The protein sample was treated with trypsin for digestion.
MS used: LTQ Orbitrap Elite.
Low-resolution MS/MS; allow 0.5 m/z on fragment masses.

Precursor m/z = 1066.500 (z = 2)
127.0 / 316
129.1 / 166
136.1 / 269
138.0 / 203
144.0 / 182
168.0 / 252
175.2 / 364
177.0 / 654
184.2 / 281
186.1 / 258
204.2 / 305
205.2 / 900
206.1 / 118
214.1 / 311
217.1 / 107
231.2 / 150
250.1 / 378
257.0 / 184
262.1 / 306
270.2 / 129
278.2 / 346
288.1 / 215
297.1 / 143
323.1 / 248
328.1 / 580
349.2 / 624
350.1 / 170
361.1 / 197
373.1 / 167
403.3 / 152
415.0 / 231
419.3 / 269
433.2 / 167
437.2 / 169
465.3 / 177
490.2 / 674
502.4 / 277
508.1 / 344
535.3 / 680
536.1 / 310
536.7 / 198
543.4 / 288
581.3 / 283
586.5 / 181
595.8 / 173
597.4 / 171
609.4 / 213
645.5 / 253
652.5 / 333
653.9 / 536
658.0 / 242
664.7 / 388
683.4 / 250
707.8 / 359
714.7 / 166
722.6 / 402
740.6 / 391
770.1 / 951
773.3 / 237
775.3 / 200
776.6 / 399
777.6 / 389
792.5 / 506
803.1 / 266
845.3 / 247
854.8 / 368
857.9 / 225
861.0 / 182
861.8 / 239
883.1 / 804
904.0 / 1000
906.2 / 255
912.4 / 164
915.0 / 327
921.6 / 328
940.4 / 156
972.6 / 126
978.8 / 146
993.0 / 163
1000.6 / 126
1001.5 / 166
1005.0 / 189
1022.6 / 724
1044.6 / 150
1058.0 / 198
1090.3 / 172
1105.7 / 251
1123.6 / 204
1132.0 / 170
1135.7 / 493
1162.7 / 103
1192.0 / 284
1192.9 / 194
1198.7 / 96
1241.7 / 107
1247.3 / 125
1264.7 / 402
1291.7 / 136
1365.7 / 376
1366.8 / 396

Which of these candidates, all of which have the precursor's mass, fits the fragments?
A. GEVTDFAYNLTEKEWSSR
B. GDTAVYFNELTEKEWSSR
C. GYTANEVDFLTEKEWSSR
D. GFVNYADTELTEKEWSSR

It's D: GFVNYADTELTEKEWSSR.

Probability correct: 99%
Fragment assignments:
136.1	imm. Y
175.2	y1
177.0	a2
205.2	b2
262.1	y2
349.2	y3
350.1	y3 iso1
535.3	y4
581.3	b5
652.5	b6
683.4	y11^2+
776.6	y13^2+
792.5	y6
915.0	y15^2+
921.6	y7
1022.6	y8
1135.7	y9
1264.7	y10
1365.7	y11
1366.8	y11 iso1